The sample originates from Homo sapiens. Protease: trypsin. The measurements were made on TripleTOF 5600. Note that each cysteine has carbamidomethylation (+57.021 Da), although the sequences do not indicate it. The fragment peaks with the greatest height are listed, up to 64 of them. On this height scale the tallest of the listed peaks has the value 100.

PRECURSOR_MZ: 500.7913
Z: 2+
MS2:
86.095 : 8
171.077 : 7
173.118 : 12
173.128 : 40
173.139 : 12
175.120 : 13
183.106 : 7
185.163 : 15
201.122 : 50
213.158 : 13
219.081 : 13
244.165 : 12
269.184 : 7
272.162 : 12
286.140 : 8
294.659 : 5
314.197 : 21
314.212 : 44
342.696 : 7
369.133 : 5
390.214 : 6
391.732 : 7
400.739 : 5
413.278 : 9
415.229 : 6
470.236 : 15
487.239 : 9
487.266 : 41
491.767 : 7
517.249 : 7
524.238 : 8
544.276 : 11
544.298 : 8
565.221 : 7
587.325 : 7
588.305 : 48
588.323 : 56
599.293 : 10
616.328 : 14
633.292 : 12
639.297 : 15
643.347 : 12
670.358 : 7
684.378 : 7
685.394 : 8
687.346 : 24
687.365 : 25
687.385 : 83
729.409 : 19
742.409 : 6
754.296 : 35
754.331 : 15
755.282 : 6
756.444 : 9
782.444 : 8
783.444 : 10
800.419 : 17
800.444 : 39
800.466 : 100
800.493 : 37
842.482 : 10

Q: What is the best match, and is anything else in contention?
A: TVIVTPSQR [99%]

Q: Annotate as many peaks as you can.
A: y1 175.120; y3 390.214; y4 487.266; y5 588.305; y5^2 294.659; y6 687.385; y7 800.466; y7^2 400.739; b2 201.122; b3 314.212; b4 413.278; y4-NH3 470.236; y5-NH3^2 286.140; y6-NH3 670.358; y7-H2O 782.444; y7-NH3 783.444; y7-H2O^2 391.732; a2 173.128; imm L/I 86.095

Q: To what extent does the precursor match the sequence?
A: The calculated m/z is 500.7929, so the error is -3.2 ppm.